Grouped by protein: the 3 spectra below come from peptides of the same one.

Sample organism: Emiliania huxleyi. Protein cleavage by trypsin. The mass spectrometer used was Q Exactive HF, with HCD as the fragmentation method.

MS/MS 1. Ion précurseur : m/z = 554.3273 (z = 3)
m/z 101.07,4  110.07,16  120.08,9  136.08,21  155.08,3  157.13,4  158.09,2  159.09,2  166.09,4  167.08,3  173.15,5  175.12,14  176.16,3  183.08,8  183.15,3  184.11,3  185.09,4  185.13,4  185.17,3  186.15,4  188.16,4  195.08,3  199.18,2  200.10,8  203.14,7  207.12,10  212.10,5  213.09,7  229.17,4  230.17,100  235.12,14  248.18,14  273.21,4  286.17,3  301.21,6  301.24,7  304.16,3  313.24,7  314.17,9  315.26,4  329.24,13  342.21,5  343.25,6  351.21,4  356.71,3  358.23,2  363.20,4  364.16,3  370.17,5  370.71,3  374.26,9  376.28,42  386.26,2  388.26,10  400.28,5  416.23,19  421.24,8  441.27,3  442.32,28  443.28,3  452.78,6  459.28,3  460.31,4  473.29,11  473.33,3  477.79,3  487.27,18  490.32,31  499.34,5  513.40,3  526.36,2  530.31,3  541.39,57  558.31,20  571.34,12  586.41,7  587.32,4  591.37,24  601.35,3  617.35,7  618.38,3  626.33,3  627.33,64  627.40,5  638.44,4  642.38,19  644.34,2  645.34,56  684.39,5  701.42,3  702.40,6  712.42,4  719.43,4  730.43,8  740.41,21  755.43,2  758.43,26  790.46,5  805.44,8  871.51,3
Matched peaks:
230.17  cleaved tag
627.33  b(5)-H2O
645.34  b(5)
376.28  y(1)
490.32  y(2)
758.43  b(6)
591.37  y(3)
740.41  b(6)-H2O
558.31  b(4)
416.23  b(2)
487.27  b(3)
473.29  y(2)-NH3
730.43  a(6)
617.35  a(5)
301.21  b(1)
702.40  y(4)-NH3
790.46  y(5)
351.21  y(4)-H2O++
273.21  a(1)
101.07  immonium Q
719.43  y(4)
530.31  a(4)
701.42  y(4)-H2O
459.28  a(3)
871.51  b(7)
Peptide: [+229.1629]-ADAASLIAQTNK[+229.1629] (secure, 99%)

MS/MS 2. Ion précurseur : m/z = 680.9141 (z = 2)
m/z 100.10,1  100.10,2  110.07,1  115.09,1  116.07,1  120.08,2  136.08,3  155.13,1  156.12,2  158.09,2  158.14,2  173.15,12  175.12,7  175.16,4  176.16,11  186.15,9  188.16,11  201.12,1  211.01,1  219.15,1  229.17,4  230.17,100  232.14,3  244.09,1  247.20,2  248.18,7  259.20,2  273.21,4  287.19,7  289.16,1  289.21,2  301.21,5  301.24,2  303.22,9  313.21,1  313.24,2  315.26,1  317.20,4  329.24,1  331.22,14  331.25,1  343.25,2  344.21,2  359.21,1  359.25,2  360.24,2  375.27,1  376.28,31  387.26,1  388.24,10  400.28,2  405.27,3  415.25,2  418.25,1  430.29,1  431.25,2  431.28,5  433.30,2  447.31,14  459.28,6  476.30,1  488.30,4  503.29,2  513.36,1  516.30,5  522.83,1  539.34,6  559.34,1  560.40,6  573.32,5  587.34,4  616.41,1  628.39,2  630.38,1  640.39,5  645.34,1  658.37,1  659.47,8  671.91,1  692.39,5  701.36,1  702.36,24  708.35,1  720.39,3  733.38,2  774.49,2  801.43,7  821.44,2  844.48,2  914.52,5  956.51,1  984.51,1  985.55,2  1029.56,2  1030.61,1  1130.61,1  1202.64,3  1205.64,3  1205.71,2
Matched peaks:
230.17  cleaved tag
376.28  y(1)
702.36  b(5)
331.22  b(1)
447.31  y(2)
388.24  b(2)
303.22  a(1)
659.47  y(4)
801.43  b(6)
560.40  y(3)
459.28  b(3)
431.28  a(3)
914.52  b(7)
587.34  b(4)
985.55  b(8)
359.25  y(1)-NH3
360.24  a(2)
774.49  y(5)
671.91  prec-H2O++
1030.61  y(8)
559.34  a(4)
430.29  y(2)-NH3
Peptide: [+229.1629]-TGAQDVIAK[+229.1629] (secure, 99%)

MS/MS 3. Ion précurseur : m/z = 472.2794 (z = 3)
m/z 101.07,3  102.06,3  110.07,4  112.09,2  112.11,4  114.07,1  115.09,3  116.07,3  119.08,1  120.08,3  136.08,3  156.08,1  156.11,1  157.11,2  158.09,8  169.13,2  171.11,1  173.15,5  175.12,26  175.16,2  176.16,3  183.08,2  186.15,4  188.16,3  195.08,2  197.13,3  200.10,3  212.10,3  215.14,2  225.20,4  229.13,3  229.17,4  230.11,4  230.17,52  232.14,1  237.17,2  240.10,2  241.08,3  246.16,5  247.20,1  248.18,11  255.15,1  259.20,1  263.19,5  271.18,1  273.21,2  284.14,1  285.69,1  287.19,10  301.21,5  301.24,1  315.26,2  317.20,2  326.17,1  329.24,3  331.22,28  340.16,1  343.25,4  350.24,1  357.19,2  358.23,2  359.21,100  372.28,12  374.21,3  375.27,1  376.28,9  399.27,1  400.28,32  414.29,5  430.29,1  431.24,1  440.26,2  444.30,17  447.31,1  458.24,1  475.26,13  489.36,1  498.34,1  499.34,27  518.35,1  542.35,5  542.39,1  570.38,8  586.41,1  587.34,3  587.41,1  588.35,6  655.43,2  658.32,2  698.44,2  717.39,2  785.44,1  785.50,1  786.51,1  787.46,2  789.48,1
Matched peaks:
230.17  cleaved tag
400.28  b(2)
499.34  b(3)
175.12  y(1)
475.26  y(4)
372.28  a(2)
287.19  b(1)
570.38  b(4)
158.09  y(1)-NH3
588.35  y(5)
246.16  y(2)
374.21  y(3)
101.07  immonium Q
229.13  y(2)-NH3
102.06  immonium E
112.09  immonium R-NH3
698.44  b(5)
717.39  y(6)
357.19  y(3)-NH3
157.11  y(1)-H2O
259.20  a(1)
542.39  a(4)
458.24  y(4)-NH3
Peptide: [+229.1629]-GIVAQEITQAR (secure, 99%)

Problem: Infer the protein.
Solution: ATP synthase subunit b', chloroplastic (atpF2, Q4G3A0).

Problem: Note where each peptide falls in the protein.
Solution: TGAQDVIAK (91-99), GIVAQEITQAR (106-116), ADAASLIAQTNK (117-128).

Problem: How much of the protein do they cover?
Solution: Sequence coverage: 32/162 residues, 20%.